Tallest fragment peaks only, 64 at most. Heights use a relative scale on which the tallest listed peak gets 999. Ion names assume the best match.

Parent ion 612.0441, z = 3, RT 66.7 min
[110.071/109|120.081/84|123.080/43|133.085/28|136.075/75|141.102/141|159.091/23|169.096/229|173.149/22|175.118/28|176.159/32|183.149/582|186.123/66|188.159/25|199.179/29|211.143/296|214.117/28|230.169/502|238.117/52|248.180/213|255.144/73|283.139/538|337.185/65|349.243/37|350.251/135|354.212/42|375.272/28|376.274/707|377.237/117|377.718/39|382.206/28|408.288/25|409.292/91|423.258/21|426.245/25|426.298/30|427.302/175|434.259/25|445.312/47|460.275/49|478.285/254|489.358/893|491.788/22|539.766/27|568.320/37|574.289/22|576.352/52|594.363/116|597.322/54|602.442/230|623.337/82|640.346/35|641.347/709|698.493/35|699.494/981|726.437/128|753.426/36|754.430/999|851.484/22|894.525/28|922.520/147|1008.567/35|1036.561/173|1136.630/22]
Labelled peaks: 376.274 y1+, 489.358 y2+, 602.442 y3+, 699.494 y4+, 350.251 y4++, 377.237 b1+, 478.285 b2+, 641.347 b3+, 754.430 b4+, 851.484 b5+, 922.520 b6+, 1036.561 b7+, 460.275 b2-H2O+, 623.337 b3-H2O+, 349.243 a1+, 726.437 a4+, 894.525 a6+, 1008.567 a7+, 141.102 int. PA-CO, 169.096 int. PA, 183.149 int. LP-CO, 186.123 int. NV-CO, 211.143 int. LP, 214.117 int. NV, 283.139 int. PAN, 382.206 int. PANV, 120.081 immonium F, 136.075 immonium Y, 230.169 whole tag
Candidates, best first:
#1 (+229.16)-FTYLPANVPIIK(+229.16): very strong
Monoisotopic mass: 1833.1170 Da; Precursor mass error: -3.5 ppm; Intensity explained: 83%; Backbone bonds with an ion: 11 of 11; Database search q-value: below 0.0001; Protein: Nuclear factor of activated T cells, cytoplasmic, calcineurin dependent 1 (Nfatc1, B5B2N2); Residues: 692-703; Measured neutral mass: 1833.110 Da; Residues whose order the peaks leave open: none

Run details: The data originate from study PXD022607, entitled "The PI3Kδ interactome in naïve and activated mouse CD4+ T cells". Sample source (organism): Mus musculus. The sample: material: CD4+ T cell blasts; extract: streptavidin affinity purification; mixed: p110δ-AviTag vs control pull-down, unstimulated vs TCR-stimulated. Protease for the digest: trypsin. The spectra come from Q Exactive Plus, and fragmentation was by HCD.